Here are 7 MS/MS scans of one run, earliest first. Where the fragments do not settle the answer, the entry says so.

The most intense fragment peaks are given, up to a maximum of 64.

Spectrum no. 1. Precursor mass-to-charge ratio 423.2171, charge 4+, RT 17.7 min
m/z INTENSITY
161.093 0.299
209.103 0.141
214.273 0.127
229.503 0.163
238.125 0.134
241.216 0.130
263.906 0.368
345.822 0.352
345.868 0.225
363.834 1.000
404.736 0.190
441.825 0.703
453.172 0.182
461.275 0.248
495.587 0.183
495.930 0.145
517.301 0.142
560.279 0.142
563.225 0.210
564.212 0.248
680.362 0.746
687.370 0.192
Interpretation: STQHAEDIKYEQLK (confidence 0.90)
Annotated peaks: 680.362 (y5) | 161.093 (a2) | 461.275 (y7^2) | 687.370 (y11^2) | 404.736 (y6^2) | 453.172 (internal-HAED) | 517.301 (y4)

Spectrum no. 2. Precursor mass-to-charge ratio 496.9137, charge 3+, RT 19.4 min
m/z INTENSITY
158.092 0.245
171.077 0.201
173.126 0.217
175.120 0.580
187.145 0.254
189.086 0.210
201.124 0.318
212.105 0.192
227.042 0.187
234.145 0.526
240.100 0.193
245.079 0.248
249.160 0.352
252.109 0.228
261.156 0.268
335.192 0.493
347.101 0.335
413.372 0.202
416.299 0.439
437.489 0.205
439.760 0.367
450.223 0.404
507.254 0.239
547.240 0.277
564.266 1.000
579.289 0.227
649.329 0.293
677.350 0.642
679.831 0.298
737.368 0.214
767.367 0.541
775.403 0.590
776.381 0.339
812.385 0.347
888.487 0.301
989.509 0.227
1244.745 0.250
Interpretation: IKDEYYINN(deam)TSK (confidence 0.98)
Annotated peaks: 564.266 (y5) | 677.350 (y6) | 234.145 (y2) | 335.192 (y3) | 450.223 (y4) | 812.385 (b6) | 649.329 (b5) | 547.240 (y5-NH3)

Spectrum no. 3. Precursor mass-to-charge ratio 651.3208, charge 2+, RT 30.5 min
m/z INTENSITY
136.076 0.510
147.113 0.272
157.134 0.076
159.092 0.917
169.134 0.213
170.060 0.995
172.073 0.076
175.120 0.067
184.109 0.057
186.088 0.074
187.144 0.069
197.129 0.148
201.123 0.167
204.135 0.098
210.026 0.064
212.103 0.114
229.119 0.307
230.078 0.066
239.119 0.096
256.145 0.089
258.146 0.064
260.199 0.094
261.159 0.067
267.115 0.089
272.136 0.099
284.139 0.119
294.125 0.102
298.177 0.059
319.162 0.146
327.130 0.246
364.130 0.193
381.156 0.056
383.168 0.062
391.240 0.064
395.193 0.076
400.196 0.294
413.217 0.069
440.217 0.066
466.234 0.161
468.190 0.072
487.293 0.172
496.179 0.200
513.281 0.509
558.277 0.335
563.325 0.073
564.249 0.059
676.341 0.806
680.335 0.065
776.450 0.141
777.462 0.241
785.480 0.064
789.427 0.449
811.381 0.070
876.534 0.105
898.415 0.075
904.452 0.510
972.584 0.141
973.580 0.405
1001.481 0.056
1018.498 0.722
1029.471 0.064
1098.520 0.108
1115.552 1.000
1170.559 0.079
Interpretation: WPNDLYLQD(-h2o)R (confidence 0.90)
Annotated peaks: 1115.552 (y9) | 159.092 (imm. W) | 676.341 (y5) | 1018.498 (y8) | 136.076 (imm. Y) | 904.452 (y7) | 513.281 (y4) | 789.427 (y6) | 558.277 (y9^2) | 229.119 (internal-DL) | 400.196 (y3) | 327.130 (internal-PND) | 496.179 (b4-NH3) | 201.123 (internal-DL-CO) | 284.139 (b2) | 212.103 (internal-PN) | 1098.520 (y9-NH3) | 272.136 (y2) | 256.145 (a2) | 175.120 (y1) | 230.078 (internal-ND) | 440.217 (internal-PNDL) | 383.168 (y3-NH3) | 184.109 (internal-PN-CO) | 381.156 (b3-NH3) | 1001.481 (y8-NH3)

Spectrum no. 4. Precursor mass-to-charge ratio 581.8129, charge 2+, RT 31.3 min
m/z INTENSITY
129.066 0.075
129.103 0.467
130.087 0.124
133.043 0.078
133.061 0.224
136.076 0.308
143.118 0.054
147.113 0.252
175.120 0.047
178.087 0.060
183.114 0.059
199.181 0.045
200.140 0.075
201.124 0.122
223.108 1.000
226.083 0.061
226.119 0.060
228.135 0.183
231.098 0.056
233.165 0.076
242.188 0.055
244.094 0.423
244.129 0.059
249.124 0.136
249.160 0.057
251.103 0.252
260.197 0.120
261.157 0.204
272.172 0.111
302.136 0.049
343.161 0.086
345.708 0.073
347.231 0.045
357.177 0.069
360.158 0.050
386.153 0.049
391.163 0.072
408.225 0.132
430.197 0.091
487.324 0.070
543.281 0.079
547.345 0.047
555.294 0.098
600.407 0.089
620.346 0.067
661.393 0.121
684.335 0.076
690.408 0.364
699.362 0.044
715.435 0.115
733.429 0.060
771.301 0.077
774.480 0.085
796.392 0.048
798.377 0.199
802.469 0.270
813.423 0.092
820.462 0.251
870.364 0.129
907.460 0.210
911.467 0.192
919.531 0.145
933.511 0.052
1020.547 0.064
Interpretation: N(deam)QVSLTC(cam)LVK (confidence 0.80); else NQ(deam)VSLTC(cam)LVK (confidence 0.15)
The doubt is over which residue is modified.
Annotated peaks (top candidate): 129.103 (y1-H2O) | 244.094 (b2) | 147.113 (y1) | 820.462 (y7) | 919.531 (y8) | 130.087 (y1-NH3) | 430.197 (b4) | 343.161 (b3) | 543.281 (b5) | 133.043 (imm. C(cam)) | 620.346 (y5) | 226.083 (b2-H2O) | 733.429 (y6)

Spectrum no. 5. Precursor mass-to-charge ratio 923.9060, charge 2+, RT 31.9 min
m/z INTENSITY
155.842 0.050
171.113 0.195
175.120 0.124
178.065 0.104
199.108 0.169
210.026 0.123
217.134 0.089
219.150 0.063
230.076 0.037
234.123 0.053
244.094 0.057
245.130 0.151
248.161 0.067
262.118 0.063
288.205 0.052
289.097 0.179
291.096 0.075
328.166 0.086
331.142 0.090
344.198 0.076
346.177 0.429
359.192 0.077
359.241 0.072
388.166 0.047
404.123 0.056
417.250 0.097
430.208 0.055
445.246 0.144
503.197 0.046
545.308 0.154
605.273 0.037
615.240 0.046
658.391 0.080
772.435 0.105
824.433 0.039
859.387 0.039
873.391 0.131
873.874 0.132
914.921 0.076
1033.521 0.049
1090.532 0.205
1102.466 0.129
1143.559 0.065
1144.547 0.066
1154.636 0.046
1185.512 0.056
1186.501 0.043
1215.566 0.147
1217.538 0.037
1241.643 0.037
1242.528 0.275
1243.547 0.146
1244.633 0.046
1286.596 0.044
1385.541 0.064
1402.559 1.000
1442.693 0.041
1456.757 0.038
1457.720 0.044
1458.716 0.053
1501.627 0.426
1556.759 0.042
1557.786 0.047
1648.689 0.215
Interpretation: NEC(cam)NIINEEC(cam)FTFR isolated at M+1 (confidence 0.65); else another sequence or form (confidence 0.35)
Annotated peaks: 1215.566 (y9) | 1102.466 (y8) | 175.120 (y1) | 244.094 (b2) | 404.123 (b3) | 1442.693 (y11) | 859.387 (y6)

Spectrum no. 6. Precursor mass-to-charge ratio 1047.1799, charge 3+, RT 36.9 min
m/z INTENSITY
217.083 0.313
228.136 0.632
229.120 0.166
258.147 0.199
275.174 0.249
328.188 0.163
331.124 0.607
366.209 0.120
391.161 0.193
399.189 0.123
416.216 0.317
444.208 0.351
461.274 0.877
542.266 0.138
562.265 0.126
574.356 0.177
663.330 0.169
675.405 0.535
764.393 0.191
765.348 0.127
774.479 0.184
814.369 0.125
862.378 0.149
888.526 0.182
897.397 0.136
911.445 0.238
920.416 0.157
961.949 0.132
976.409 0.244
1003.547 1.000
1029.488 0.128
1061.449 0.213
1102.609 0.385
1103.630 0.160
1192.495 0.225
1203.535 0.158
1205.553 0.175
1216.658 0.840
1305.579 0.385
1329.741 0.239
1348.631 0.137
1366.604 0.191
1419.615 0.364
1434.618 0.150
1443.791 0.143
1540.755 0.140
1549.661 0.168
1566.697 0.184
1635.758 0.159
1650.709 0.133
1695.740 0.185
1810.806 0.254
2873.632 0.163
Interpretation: TDNIYTSEHMLNFENINVDNVTISVQK isolated at M+1 (confidence 0.99)
Annotated peaks: 1003.547 (y9) | 461.274 (y4) | 1216.658 (y11) | 228.136 (internal-NI) | 331.124 (b3) | 675.405 (y6) | 1102.609 (y10) | 1305.579 (b11) | 1419.615 (b12) | 444.208 (b4) | 416.216 (a4) | 217.083 (b2) | 275.174 (y2) | 1329.741 (y12) | 1192.495 (b10) | 1061.449 (b9) | 258.147 (y2-NH3) | 391.161 (internal-NFE) | 1695.740 (b14) | 774.479 (y7) | 1566.697 (b13) | 888.526 (y8) | 574.356 (y5) | 1549.661 (b13-NH3) | 1443.791 (y13) | 961.949 (b16^2)

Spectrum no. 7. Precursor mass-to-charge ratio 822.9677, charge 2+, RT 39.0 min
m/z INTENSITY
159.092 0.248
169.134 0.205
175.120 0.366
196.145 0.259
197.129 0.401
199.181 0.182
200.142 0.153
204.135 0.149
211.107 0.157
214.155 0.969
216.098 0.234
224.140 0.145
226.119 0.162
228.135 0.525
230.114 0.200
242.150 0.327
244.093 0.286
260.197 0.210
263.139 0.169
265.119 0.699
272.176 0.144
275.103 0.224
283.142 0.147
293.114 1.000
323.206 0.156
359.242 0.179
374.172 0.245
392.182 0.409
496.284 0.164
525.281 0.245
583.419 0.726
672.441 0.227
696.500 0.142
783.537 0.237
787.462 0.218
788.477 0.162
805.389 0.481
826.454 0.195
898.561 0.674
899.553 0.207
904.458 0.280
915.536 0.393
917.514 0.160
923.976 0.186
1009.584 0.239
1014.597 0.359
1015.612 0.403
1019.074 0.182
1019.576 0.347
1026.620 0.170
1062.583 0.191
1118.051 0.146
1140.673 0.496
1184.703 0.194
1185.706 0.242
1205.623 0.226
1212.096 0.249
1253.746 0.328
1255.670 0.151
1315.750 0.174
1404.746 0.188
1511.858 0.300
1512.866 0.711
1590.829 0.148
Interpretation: EYVLNQN(deam)SLPLLLK (confidence 0.99)
Annotated peaks: 293.114 (b2) | 583.419 (y5) | 265.119 (a2) | 898.561 (y8) | 1140.673 (y10) | 392.182 (b3) | 1253.746 (y11) | 374.172 (b3-H2O) | 1009.584 (y9-NH3) | 783.537 (y7) | 275.103 (b2-H2O) | 260.197 (y2) | 1026.620 (y9) | 696.500 (y6)

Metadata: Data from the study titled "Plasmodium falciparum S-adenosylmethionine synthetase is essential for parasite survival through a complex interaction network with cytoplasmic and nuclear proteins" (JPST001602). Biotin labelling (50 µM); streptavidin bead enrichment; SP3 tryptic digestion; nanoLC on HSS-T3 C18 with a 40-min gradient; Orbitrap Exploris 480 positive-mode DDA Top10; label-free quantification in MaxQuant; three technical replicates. Recorded for this sample: organism: Plasmodium falciparum; strain: NF54; extract: streptavidin pull-down of biotinylated proteins; method: nanoLC-MS/MS Orbitrap Exploris 480 DDA positive mode. The proteins had been digested by trypsin. Which fragmentation method? HCD.